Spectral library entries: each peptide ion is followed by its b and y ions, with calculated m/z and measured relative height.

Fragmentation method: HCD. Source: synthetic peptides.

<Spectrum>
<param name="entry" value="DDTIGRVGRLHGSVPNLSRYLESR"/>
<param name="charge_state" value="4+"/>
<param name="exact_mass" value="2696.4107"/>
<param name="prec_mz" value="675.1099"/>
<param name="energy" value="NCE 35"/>
<MZ>175.119 231.061 262.151 332.109 485.757 538.950 667.341 677.700 682.855 732.389 739.392 807.921 812.763 837.937</MZ>
<intensity>36 14 100 14 7 7 21 7 7 21 21 7 36 14</intensity>
<label>"y1" "b2" "y2" "b3" "b9(2+)" "y14(3+)" "y5" "b19(3+)" "b13(2+)" "b14(2+)" "y13(2+)" "y14(2+)" "b22(3+)" "b16(2+)"</label>
</Spectrum>

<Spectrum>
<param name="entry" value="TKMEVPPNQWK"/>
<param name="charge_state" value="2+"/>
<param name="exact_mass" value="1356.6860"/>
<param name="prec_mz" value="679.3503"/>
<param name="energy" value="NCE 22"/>
<MZ>230.150 589.301 769.399 1128.551</MZ>
<intensity>29 57 100 29</intensity>
<label>"b2" "b5" "y6" "y9"</label>
</Spectrum>

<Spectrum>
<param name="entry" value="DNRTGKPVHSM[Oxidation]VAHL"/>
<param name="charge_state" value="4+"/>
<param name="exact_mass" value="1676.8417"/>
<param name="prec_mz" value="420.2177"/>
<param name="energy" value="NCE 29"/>
<MZ>132.102 269.161 335.846 336.176 336.675 337.171 340.198 364.856 385.201 386.178 405.700 413.868 434.735 439.266 446.891 455.234 470.570 483.598 487.226 503.265 503.761 516.256 521.612 544.247 586.302 620.299 669.833 672.342 673.334 705.351 810.393</MZ>
<intensity>30 18 24 27 9 18 9 9 3 12 27 18 12 18 15 9 6 6 6 48 100 24 6 27 6 6 12 12 27 27 6</intensity>
<label>"y1" "y2" "b9(3+)" "y9(3+)" "b6(2+)" "y6(2+)" "y3" "b10(3+)" "b7(2+)" "b3" "y7(2+)" "b11(3+)" "b8(2+)" "y4" "b12(3+)" "y8(2+)" "b13(3+)" "y13(3+)" "b4" "b9(2+)" "y9(2+)" "b14(3+)" "y14(3+)" "b5" "y5" "b11(2+)" "b12(2+)" "b6" "y6" "b13(2+)" "y7"</label>
</Spectrum>

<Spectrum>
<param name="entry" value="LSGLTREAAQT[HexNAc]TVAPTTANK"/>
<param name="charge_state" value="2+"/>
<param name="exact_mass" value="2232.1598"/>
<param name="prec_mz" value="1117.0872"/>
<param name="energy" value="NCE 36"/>
<MZ>147.113 261.156 332.193 433.241 514.280 631.341 702.378 899.495 1027.553 1602.833</MZ>
<intensity>6 43 22 29 6 100 56 10 29 9</intensity>
<label>"y1" "y2" "y3" "y4" "b10(2+)" "y6" "y7" "b9" "b10" "b14"</label>
</Spectrum>

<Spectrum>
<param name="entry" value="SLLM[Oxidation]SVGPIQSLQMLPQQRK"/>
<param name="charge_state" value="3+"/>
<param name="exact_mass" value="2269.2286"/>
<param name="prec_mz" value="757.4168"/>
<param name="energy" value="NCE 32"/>
<MZ>147.113 201.123 314.207 328.696 431.272 461.243 647.343 656.384 678.874 704.365 769.468 783.943 812.454 861.988 900.508 905.504 979.022 1028.567 1035.564 1141.651 1228.683 1356.742</MZ>
<intensity>15 62 35 4 4 6 5 100 11 5 22 38 90 54 25 92 31 28 6 5 18 12</intensity>
<label>"y1" "b2" "b3" "y5(2+)" "y3" "b4" "b6" "y5" "y11(2+)" "b7" "y6" "y13(2+)" "y14(2+)" "y15(2+)" "y7" "y16(2+)" "y17(2+)" "y8" "y18(2+)" "y9" "y10" "y11"</label>
</Spectrum>

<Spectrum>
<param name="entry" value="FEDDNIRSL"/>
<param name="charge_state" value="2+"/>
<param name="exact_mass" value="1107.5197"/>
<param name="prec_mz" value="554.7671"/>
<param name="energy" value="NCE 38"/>
<MZ>132.102 219.134 277.118 375.235 392.145 488.319 602.362 717.389 832.416 961.458</MZ>
<intensity>3 3 14 18 2 12 43 40 100 49</intensity>
<label>"y1" "y2" "b2" "y3" "b3" "y4" "y5" "y6" "y7" "y8"</label>
</Spectrum>

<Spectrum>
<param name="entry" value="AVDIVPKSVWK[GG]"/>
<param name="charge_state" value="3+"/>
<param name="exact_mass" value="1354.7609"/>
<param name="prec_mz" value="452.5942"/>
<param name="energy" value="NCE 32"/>
<MZ>171.113 261.156 286.140 381.219 399.224 429.745 447.235 479.279 546.303 633.336 761.430 858.483 957.552</MZ>
<intensity>41 52 29 13 4 24 37 7 5 8 8 100 16</intensity>
<label>"b2" "y1" "b3" "y5(2+)" "b4" "y6(2+)" "y2" "y7(2+)" "y3" "y4" "y5" "y6" "y7"</label>
</Spectrum>

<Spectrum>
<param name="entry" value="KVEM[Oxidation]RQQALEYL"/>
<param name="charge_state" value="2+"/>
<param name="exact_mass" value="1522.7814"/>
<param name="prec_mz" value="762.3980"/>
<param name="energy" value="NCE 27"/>
<MZ>132.102 228.171 295.165 357.213 424.208 458.737 494.256 537.292 550.798 615.319 696.851 788.408 916.467 987.504 1100.588 1167.583 1229.631 1296.625 1395.694</MZ>
<intensity>10 5 28 6 5 4 17 13 34 100 57 4 7 7 9 5 12 9 4</intensity>
<label>"y1" "b2" "y2" "b3" "y3" "b7(2+)" "b8(2+)" "y4" "b9(2+)" "b10(2+)" "b11(2+)" "b6" "b7" "b8" "b9" "y9" "b10" "y10" "y11"</label>
</Spectrum>